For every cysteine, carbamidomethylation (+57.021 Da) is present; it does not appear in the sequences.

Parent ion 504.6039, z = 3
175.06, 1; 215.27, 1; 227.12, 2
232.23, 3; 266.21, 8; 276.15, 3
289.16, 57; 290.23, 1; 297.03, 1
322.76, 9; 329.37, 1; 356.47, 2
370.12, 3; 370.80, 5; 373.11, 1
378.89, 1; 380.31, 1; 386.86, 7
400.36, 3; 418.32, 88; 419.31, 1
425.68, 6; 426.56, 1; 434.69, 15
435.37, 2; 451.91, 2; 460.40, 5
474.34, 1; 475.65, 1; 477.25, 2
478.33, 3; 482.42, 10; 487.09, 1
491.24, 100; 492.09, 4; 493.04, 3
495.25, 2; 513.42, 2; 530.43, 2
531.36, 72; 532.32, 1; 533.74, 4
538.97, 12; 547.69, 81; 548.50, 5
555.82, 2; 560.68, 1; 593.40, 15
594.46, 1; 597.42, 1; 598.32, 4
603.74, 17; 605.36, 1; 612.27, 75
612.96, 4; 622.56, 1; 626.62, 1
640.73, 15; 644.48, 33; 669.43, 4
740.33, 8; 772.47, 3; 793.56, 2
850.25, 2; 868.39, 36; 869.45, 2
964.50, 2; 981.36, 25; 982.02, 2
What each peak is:
y2	232.23
y3	289.16
y4	418.32
y5	531.36
y5 2+	266.21
y6	644.48
y6 2+	322.76
y7	772.47
y7 2+	386.86
b4	478.33
b5	593.40
b6	740.33
b6 2+	370.80
b7	868.39
b7 2+	434.69
b8	981.36
b8 2+	491.24
b9 2+	547.69
b10 2+	612.27
b11 2+	640.73
b12 2+	669.43
y4-H2O	400.36
b8-H2O 2+	482.42
b9-H2O 2+	538.97
b10-H2O 2+ or b10-NH3 2+	603.74
y4 M+1	419.31
y5 M+1	532.32
b5 M+1	594.46
b7 M+1	869.45
Peptide: HLNLDFQLLEGGR
Estimated probability: 99%
Runners-up: n/a
Modifications: none
Molecular formula: C67H106N20O20
Monoisotopic mass: 1510.7892 Da
Intensity explained: 89%
Cleavages seen: 9 of 12
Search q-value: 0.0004
Precursor neutral mass: 1510.790 Da

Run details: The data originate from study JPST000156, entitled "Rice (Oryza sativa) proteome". Sample origin: Oryza sativa. Sample details: material: undifferentiated cultured cells; extract: tryptic digest. Proteolysis was carried out with trypsin. The instrument was LTQ Orbitrap. Fragment tolerance: 0.5 m/z.